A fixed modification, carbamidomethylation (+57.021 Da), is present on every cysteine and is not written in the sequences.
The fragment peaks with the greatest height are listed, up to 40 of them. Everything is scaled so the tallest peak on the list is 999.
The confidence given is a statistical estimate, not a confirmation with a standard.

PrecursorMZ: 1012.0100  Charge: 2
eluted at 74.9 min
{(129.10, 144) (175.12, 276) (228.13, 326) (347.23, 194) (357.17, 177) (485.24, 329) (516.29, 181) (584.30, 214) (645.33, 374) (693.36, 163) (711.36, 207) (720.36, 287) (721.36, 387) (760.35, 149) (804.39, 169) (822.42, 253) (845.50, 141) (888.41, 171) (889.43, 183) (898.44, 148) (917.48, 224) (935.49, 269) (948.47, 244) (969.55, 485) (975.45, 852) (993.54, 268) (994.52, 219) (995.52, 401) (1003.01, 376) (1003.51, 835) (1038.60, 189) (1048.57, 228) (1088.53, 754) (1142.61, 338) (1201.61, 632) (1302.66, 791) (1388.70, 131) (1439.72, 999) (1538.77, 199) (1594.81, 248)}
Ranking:
* VQEQVHTLLSQDQ[Deamidated]AQAAR, probability 0.95
Modifications: deamidation on Q13 | Molecular formula: C84H139N27O31 | Species: Homo sapiens
Assignments: 1439.72: y13, 975.45: y9, 1003.51: prec-NH3++, 1302.66: y12, 1088.53: y10, 1201.61: y11, 721.36: b6, 1003.01: prec-H2O++, 645.33: y6, 485.24: b4, 228.13: b2, 720.36: y13++, 175.12: y1, 935.49: b8, 822.42: b7, 1048.57: b9, 917.48: b8-H2O, 584.30: b5, 711.36: y13-H2O++, 1538.77: y14, 889.43: b16++, 516.29: y5, 357.17: b3, 888.41: y8, 804.39: b7-H2O, 693.36: a6, 760.35: y7, 898.44: y16++

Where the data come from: The sample derives from Homo sapiens. enzyme=trypsin. Fragmentation: HCD.